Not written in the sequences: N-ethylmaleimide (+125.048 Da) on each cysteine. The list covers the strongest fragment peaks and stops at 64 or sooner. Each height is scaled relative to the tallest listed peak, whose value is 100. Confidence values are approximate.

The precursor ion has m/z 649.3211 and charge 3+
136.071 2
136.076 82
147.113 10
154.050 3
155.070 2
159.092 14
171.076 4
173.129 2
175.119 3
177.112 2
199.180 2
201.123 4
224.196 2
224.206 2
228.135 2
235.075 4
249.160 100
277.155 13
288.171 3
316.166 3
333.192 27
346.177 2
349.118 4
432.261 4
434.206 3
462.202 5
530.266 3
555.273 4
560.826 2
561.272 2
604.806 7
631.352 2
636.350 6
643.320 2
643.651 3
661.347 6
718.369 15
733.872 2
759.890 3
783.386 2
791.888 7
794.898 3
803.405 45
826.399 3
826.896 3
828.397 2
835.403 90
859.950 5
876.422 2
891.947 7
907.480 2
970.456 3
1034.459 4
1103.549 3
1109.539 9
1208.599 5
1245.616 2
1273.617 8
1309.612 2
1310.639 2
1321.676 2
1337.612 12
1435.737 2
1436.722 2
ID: YISM(ox)NLVSDRDGFVWK, 99%
Elemental formula: C88H132N22O26S
Mass error: +0.6 ppm
Species: Drosophila melanogaster
Measured neutral mass: 1944.941 Da
Order not fixed by the main ion series: S8-D9, R10-D11, G12-F13
Identified fragments:
a2	249.160
y14(2+)	835.403
imm. Y	136.076
y14-CH4SO(2+)	803.405
y2	333.192
y12(2+)	718.369
imm. W	159.092
b2	277.155
y1	147.113
y9	1109.539
y10(2+)	604.806
y13(2+)	791.888
y15(2+)	891.947
y5	636.350
y11(2+)	661.347
internal ISM(ox)N	462.202
y15-CH4SO(2+)	859.950
y10	1208.599
y9(2+)	555.273
internal SM(ox)N	349.118
internal SM(ox)	235.075
internal IS	201.123
y3	432.261
y14-NH3(2+)	826.896
y13-CH4SO(2+)	759.890
y2-NH3	316.166
y14-H2O(2+)	826.399
precursor-NH3(3+)	643.651
y12	1435.737
internal IS-CO	173.129
internal NL	228.135
y7	907.480
precursor-H2O(3+)	643.320
b3-H2O	346.177

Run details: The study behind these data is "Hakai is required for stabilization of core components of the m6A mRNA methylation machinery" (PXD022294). Organism of origin: Drosophila melanogaster. Conditions of this sample: strain: S2R+; material: cells; genotype: control knockdown (lacZ dsRNA). The proteins underwent trypsin digestion. The mass spectrometer used was Q Exactive Plus, with HCD as the fragmentation method.